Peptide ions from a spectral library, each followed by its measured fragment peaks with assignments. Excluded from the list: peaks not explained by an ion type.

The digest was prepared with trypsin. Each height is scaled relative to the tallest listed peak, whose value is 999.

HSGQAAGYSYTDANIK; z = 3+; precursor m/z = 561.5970
110.071 265 imm. H
136.075 999 imm. Y
225.099 83 b2
410.178 91 b4
445.274 87 y4
534.244 74 b6-H2O
552.245 135 b6
609.275 413 b7
661.354 309 y6
744.345 72 a8
772.340 98 b8
824.420 200 y7
841.360 114 b9-H2O
893.438 79 y8-H2O
911.446 253 y8
P(correct): 0.99